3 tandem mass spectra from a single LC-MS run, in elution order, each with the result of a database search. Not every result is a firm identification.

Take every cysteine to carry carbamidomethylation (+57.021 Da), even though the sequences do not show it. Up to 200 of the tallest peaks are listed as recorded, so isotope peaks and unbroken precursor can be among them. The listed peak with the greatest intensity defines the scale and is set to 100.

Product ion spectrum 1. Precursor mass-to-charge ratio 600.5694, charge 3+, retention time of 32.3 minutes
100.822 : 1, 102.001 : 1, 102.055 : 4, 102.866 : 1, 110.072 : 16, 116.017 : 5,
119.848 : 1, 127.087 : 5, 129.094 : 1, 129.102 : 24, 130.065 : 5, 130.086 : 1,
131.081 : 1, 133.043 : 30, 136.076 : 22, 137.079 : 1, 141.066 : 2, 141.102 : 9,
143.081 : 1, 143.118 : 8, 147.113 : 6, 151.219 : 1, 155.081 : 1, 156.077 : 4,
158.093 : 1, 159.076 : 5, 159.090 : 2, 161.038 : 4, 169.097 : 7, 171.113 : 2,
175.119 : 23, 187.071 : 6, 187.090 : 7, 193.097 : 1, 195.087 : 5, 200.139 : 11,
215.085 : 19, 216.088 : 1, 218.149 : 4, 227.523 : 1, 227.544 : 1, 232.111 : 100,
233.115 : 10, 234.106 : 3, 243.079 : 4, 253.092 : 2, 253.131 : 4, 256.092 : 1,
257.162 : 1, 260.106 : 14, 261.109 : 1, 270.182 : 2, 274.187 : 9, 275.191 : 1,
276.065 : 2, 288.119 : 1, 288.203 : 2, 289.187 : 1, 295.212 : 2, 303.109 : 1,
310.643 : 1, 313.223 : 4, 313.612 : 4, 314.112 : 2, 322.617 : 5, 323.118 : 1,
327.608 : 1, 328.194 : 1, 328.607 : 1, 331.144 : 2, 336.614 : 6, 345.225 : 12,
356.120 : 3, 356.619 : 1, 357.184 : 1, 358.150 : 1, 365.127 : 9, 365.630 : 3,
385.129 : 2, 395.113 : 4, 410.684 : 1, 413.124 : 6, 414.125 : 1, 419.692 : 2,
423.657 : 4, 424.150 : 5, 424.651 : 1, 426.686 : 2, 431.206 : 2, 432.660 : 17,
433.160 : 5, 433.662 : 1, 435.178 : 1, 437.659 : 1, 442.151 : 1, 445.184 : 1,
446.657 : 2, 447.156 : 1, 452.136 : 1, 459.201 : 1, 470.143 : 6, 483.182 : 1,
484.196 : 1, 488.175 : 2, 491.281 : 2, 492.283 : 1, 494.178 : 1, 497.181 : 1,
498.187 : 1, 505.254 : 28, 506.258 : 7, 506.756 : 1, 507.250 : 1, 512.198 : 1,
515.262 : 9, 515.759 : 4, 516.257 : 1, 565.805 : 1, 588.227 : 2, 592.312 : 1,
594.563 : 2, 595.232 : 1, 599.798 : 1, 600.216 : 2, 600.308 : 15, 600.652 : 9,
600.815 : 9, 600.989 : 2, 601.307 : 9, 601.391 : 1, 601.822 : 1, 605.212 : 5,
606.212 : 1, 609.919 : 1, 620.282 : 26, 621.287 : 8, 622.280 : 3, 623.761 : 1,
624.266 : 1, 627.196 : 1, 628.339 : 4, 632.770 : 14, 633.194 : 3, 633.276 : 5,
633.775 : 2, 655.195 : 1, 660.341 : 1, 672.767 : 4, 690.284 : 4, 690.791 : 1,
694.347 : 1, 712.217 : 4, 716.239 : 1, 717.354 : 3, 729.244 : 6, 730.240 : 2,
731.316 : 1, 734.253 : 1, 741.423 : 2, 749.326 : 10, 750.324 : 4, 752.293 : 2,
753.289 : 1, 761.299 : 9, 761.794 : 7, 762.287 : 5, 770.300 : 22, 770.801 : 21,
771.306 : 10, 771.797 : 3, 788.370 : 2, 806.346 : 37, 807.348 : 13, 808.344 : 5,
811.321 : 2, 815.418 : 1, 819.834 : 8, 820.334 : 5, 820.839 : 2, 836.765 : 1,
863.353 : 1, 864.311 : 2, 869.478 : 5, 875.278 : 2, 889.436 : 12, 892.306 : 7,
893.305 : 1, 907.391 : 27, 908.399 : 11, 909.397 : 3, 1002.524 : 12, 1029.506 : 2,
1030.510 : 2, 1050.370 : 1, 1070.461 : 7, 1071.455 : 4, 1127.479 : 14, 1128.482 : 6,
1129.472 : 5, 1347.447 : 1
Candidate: CVCDHGYTGEDCAVR selected as M+1 [0.99]
Modifications: only the fixed ones
Monoisotopic mass: 1797.6869 Da
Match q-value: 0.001
Organism: Felis catus
What each peak is: imm E (102.055) | imm H (110.072) | int. TG-CO (131.081) | a1 (133.043) | imm Y (136.076) | imm Y iso1 (137.079) | int. TG-H2O (141.066) | int. AV-CO (143.118) | y1-NH3 (158.093) | int. TG (159.076) | int. AV (171.113) | y1 (175.119) | int. GE (187.071) | int. HG (195.087) | a2 (232.111) | a2 iso1 (233.115) | int. DH (253.092) | y4(2+) (253.131) | y2-NH3 (257.162) | b2 (260.106) | b2 iso1 (261.109) | y2 (274.187) | y2 iso1 (275.191) | int. CD (276.065) | int. TGE (288.119) | y5(2+) (310.643) | b5-H2O(2+) (327.608) | y3-NH3 (328.194) | int. CAV (331.144) | b5(2+) (336.614) | y3 (345.225) | b6-H2O(2+) (356.120) | b6-H2O(2+) iso1 (356.619) | int. HGY (358.150) | b6(2+) (365.127) | b6(2+) iso1 (365.630) | int. CDH (413.124) | int. CDH iso1 (414.125) | b7(2+) (446.657) | b7(2+) iso1 (447.156) | int. HGYT (459.201) | int. CDHG (470.143) | b8-H2O(2+) (488.175) | b8(2+) (497.181) | y4 (505.254) | y4 iso1 (506.258) | parent-NH3(3+) (594.563) | y5 (620.282) | y5 iso1 (621.287) | y11-H2O(2+) (623.761) | y11-H2O(2+) iso1 (624.266) | y11(2+) (632.770) | y11(2+) iso1 (633.276) | y11(2+) iso2 (633.775) | y12(2+) (690.284) | y12(2+) iso1 (690.791) | b6 (729.244) | y6-H2O (731.316) | y6 (749.326) | y6 iso1 (750.324) | y13-H2O(2+) (761.299) | y13-H2O(2+) iso1 (761.794) | y13(2+) (770.300) | y13(2+) iso1 (770.801) | y13(2+) iso2 (771.306) | y7 (806.346) | y7 iso1 (807.348) | y7 iso2 (808.344) | y14-NH3(2+) (811.321) | y14(2+) (819.834) | y14(2+) iso1 (820.334) | y14(2+) iso2 (820.839) | a7 (864.311) | b7 (892.306) | b7 iso1 (893.305) | y8 (907.391) | y8 iso1 (908.399) | y8 iso2 (909.397) | b9 (1050.370) | y9 (1070.461) | y9 iso1 (1071.455) | y10 (1127.479) | y10 iso1 (1128.482)

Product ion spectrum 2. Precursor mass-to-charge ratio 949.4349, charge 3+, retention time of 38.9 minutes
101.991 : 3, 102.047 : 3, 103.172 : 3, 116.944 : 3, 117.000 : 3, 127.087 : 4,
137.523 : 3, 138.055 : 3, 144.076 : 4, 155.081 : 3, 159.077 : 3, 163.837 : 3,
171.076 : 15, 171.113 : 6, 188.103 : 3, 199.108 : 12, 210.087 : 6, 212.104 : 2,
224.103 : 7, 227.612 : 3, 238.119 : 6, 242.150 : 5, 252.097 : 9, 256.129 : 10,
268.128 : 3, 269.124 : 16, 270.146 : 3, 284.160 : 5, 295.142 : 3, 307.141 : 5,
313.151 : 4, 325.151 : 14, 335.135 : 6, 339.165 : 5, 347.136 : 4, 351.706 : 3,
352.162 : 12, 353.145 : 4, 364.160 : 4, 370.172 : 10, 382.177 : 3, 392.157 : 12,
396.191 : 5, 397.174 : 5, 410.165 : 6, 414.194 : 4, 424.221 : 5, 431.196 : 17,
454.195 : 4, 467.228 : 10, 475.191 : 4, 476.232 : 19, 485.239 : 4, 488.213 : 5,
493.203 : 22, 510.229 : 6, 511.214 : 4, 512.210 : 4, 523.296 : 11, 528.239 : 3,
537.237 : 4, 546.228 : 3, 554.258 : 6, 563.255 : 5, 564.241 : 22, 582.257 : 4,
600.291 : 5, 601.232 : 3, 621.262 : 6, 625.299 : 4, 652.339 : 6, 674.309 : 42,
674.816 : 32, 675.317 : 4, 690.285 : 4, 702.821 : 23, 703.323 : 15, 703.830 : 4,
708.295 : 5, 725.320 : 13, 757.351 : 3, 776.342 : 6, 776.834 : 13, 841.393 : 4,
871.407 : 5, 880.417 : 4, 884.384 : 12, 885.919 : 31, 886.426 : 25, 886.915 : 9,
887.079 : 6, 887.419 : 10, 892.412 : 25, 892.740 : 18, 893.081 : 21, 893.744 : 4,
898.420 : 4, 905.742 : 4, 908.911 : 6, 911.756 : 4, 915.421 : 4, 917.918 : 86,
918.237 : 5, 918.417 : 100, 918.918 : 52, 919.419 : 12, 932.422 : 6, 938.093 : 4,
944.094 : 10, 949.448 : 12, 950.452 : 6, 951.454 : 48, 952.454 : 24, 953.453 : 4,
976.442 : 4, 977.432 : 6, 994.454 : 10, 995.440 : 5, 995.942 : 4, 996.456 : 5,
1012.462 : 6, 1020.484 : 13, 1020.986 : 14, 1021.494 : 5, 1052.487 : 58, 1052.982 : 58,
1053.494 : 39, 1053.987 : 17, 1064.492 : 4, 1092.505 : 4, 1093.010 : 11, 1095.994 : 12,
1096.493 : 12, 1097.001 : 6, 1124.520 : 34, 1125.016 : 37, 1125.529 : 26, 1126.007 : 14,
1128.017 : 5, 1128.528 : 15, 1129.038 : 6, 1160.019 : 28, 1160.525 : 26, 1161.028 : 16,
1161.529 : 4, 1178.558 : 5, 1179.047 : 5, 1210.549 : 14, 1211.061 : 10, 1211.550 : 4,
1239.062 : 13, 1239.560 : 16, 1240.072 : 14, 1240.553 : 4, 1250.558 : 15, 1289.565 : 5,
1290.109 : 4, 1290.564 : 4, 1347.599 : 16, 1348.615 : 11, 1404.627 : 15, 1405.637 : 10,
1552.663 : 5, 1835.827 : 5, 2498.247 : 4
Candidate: NGPTGTAGSP[+15.9949]GVP[+15.9949]GLM[+15.9949]GPP[+15.9949]GEP[+15.9949]GEEGRYK [0.70]; else anything else [0.30]
What each peak is: int. GP-CO (127.087) | a2 (144.076) | int. GP (155.081) | int. TG (159.077) | int. P[+15.9949]G (171.076) | int. GL (171.113) | int. PT (199.108) | int. GPT-H2O (238.119) | b3-NH3 (252.097) | int. GPT (256.129) | int. GPP[+15.9949] (268.128) | b3 (269.124) | int. P[+15.9949]GV (270.146) | int. P[+15.9949]GL (284.160) | int. GPTG (313.151) | int. GPP[+15.9949]G (325.151) | b4-H2O (352.162) | b4-NH3 (353.145) | b4 (370.172) | b5-NH3 (410.165) | int. P[+15.9949]GLM[+15.9949] (431.196) | y8-H2O(2+) (467.228) | y8(2+) (476.232) | int. P[+15.9949]GLM[+15.9949]G (488.213) | b6-H2O (510.229) | b6-NH3 (511.214) | y4 (523.296) | b6 (528.239) | b7-NH3 (582.257) | y5 (652.339) | y12(2+) (674.309) | y12(2+) iso1 (674.816) | y12(2+) iso2 (675.317) | y13(2+) (702.821) | y13(2+) iso1 (703.323) | y13(2+) iso2 (703.830) | b9-H2O (725.320) | y14(2+) (776.342) | y17-CH4SO(2+) (885.919) | y17-CH4SO(2+) iso1 (886.426) | y27(3+) (892.412) | y27(3+) iso1 (892.740) | y27(3+) iso2 (893.081) | y17-H2O(2+) (908.911) | y17(2+) (917.918) | y17(2+) iso1 (918.417) | y17(2+) iso2 (918.918) | y17(2+) iso3 (919.419) | y8 (951.454) | y8 iso1 (952.454) | y8 iso2 (953.453) | b12-H2O (994.454) | b12-NH3 (995.440) | b12 (1012.462) | y20-CH4SO(2+) (1020.484) | y20-CH4SO(2+) iso1 (1020.986) | y20-CH4SO(2+) iso2 (1021.494) | y20(2+) (1052.487) | y20(2+) iso1 (1052.982) | y22-CH4SO(2+) (1092.505) | y22-CH4SO(2+) iso1 (1093.010) | y21(2+) (1095.994) | y21(2+) iso1 (1096.493) | y21(2+) iso2 (1097.001) | y22(2+) (1124.520) | y22(2+) iso1 (1125.016) | y23(2+) (1160.019) | y23(2+) iso1 (1160.525) | y23(2+) iso2 (1161.028) | y23(2+) iso3 (1161.529) | y24-CH4SO(2+) (1178.558) | y24(2+) (1210.549) | y24(2+) iso1 (1211.061) | y25(2+) (1239.062) | y25(2+) iso1 (1239.560) | y25(2+) iso2 (1240.072) | y11 (1250.558) | y26(2+) (1289.565) | y12 (1347.599) | y13 (1404.627) | y13 iso1 (1405.637)

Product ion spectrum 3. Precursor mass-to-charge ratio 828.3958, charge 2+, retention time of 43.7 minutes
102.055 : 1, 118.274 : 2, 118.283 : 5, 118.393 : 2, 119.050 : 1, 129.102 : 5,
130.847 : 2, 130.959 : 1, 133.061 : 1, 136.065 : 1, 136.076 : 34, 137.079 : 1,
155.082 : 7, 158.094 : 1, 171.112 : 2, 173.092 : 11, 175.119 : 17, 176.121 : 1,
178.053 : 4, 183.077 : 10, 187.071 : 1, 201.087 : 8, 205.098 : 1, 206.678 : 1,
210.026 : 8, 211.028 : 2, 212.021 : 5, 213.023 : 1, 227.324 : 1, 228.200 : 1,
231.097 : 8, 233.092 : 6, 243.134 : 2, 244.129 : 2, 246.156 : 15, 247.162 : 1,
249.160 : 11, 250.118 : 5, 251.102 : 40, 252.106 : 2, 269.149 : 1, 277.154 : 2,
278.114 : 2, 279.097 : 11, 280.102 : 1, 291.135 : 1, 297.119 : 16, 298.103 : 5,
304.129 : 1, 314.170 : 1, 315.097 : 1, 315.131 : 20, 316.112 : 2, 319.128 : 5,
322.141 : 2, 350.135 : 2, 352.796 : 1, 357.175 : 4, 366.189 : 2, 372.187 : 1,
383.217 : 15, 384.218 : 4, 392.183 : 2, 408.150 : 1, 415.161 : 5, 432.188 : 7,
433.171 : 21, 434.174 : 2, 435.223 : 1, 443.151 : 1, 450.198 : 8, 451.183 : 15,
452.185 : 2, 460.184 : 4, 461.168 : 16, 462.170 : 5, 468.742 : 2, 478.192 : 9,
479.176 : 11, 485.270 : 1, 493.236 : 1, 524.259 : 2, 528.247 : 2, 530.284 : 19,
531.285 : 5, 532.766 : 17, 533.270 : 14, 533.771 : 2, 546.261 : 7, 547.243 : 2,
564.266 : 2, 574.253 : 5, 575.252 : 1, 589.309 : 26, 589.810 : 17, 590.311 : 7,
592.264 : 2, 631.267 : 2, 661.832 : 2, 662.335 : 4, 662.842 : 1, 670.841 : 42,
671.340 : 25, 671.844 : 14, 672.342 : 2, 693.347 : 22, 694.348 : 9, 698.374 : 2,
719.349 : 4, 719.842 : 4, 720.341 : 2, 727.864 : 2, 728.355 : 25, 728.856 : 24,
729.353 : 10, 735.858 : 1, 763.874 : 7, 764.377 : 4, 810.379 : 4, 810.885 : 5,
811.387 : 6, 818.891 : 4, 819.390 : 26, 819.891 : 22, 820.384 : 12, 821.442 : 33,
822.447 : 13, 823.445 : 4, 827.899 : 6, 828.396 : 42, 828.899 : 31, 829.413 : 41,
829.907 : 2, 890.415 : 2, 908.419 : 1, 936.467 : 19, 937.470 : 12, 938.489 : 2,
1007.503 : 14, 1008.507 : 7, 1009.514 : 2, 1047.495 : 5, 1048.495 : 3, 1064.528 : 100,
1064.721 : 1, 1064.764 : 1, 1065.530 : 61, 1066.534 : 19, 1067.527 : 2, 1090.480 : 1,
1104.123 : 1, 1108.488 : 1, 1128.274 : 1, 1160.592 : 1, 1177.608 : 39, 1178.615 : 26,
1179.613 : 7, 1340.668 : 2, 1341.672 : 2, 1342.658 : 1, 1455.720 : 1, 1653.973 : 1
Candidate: EAN[+0.9840]YIGADKYFHAR [0.98]
Modifications: deamidation on N3
Monoisotopic mass: 1654.7740 Da
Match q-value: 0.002
What each peak is: a1 (102.055) | imm Y (136.076) | imm Y iso1 (137.079) | y1-NH3 (158.094) | int. IG (171.112) | a2 (173.092) | y1 (175.119) | y1 iso1 (176.121) | b2-H2O (183.077) | int. AN[+0.9840] (187.071) | b2 (201.087) | int. DK (244.129) | y2 (246.156) | y2 iso1 (247.162) | int. YI-CO (249.160) | int. N[+0.9840]Y-CO (251.102) | int. N[+0.9840]Y-CO iso1 (252.106) | int. YI (277.154) | int. N[+0.9840]Y (279.097) | int. N[+0.9840]Y iso1 (280.102) | b3-H2O (298.103) | b3 (316.112) | int. AN[+0.9840]Y (350.135) | int. IGAD (357.175) | y3-NH3 (366.189) | int. GADK (372.187) | y3 (383.217) | y3 iso1 (384.218) | int. N[+0.9840]YI (392.183) | a4 (451.183) | a4 iso1 (452.185) | b4-H2O (461.168) | b4-H2O iso1 (462.170) | y7(2+) (468.742) | b4 (479.176) | y9-NH3(2+) (524.259) | y4 (530.284) | y4 iso1 (531.285) | y9(2+) (532.766) | y9(2+) iso1 (533.270) | y9(2+) iso2 (533.771) | a5 (564.266) | b5-H2O (574.253) | b5-H2O iso1 (575.252) | y10(2+) (589.309) | y10(2+) iso1 (589.810) | y10(2+) iso2 (590.311) | b5 (592.264) | b6-H2O (631.267) | y11-H2O(2+) (661.832) | y11-NH3(2+) (662.335) | y11-NH3(2+) iso1 (662.842) | y11(2+) (670.841) | y11(2+) iso1 (671.340) | y11(2+) iso2 (671.844) | y11(2+) iso3 (672.342) | y5 (693.347) | y5 iso1 (694.348) | y12-H2O(2+) (719.349) | y12-NH3(2+) (719.842) | y12-NH3(2+) iso1 (720.341) | y12(2+) (728.355) | y12(2+) iso1 (728.856) | y12(2+) iso2 (729.353) | y13(2+) (763.874) | y13(2+) iso1 (764.377) | parent-H2O(2+) (819.390) | parent-H2O(2+) iso1 (819.891) | y6 (821.442) | y6 iso1 (822.447) | y6 iso2 (823.445) | parent(2+) (828.396) | parent(2+) iso1 (828.899) | y7 (936.467) | y7 iso1 (937.470) | y8 (1007.503) | y8 iso1 (1008.507) | y8 iso2 (1009.514) | y9-NH3 (1047.495) | y9-NH3 iso1 (1048.495) | y9 (1064.528) | y9 iso1 (1065.530) | y9 iso2 (1066.534) | b10-H2O (1108.488) | y10-NH3 (1160.592) | y10 (1177.608) | y10 iso1 (1178.615) | y10 iso2 (1179.613) | y11 (1340.668) | y11 iso1 (1341.672)

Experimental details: The sample was obtained from Felis catus. Sample conditions: strain: domestic short hair; material: kidney; health: AA amyloidosis with renal failure; setting: animal shelter. Proteins were cut into peptides with trypsin. The instrument in this experiment was Q Exactive; ions were fragmented by HCD.